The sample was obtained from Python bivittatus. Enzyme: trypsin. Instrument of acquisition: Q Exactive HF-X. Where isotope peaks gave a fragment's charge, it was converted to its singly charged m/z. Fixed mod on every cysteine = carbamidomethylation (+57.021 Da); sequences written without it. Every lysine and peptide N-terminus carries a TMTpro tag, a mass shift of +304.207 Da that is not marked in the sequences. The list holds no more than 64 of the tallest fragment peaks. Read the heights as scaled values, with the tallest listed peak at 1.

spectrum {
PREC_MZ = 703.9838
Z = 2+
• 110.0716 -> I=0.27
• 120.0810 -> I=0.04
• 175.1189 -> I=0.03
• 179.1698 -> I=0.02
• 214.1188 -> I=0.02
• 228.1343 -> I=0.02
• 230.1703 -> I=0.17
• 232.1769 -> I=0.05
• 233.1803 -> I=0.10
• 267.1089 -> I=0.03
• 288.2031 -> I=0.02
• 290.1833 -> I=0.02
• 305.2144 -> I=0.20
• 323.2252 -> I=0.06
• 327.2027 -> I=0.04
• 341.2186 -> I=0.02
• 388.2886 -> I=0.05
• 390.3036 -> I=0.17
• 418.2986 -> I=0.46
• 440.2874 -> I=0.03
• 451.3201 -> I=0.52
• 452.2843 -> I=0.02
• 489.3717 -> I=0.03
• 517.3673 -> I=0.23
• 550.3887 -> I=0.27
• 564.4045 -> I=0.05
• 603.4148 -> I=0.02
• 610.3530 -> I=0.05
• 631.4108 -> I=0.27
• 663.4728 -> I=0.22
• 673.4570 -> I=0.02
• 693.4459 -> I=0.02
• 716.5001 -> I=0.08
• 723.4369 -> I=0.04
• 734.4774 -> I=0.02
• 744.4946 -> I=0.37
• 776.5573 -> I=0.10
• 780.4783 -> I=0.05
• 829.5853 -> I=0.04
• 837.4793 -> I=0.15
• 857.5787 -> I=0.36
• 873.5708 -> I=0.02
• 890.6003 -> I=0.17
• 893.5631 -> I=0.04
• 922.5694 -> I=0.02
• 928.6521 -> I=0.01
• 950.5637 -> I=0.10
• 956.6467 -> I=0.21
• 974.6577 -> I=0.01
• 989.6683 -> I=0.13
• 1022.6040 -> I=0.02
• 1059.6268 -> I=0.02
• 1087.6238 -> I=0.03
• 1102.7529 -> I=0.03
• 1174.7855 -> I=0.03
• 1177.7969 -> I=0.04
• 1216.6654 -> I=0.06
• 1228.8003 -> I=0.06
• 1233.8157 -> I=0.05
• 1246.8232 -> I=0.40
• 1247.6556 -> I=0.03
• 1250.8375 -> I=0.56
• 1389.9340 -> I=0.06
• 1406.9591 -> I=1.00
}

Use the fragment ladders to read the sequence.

With m/z 703.9838 and charge 2+, the precursor has a neutral mass of 1405.953 Da.

y ladder, starting at 19.018 for water plus a proton, read from the C-terminus:
y1 451.3201: +432.3023 = K(+304.21)
y2 550.3887: +99.0686 = V
y3 663.4728: +113.0841 = L/I
y4 776.5573: +113.0845 = L/I
y5 890.6003: +114.0430 = N
y6 989.6683: +99.0680 = V
Gap from the last y ion to MH+: 417.29 = L/I with the terminal +304.21

b series (read from the N-terminus; start 1.007, a proton):
b1 418.2986: +417.2913 = L/I with the terminal +304.21
b2 517.3673: +99.0687 = V
b3 631.4108: +114.0435 = N
b4 744.4946: +113.0838 = L/I
b5 857.5787: +113.0841 = L/I
b6 956.6467: +99.0680 = V
Difference between MH+ less water and the last b ion: 432.30 = K(+304.21)

This spectrum was matched to LVNLLVK, which has a computed mass of 1405.952 Da. The ladders do not distinguish L from I.

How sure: almost certain, 99%
Annotated peaks:
- precursor, 1406.9591
- y(1), 451.3201
- b(1), 418.2986
- b(4), 744.4946
- b(5), 857.5787
- b(3), 631.4108
- y(2), 550.3887
- b(2), 517.3673
- y(3), 663.4728
- b(6), 956.6467
- cleaved tag, 305.2144
- a(1), 390.3036
- y(5), 890.6003
- y(6), 989.6683
- y(4), 776.5573
- a(4), 716.5001
- internal-VNL, 327.2027
- a(5), 829.5853
- a(2), 489.3717
- internal-VNLL, 440.2874
- internal-NLL, 341.2186
- internal-NL, 228.1343
- a(3), 603.4148
- internal-VN, 214.1188
- y(5)-NH3, 873.5708
- a(6), 928.6521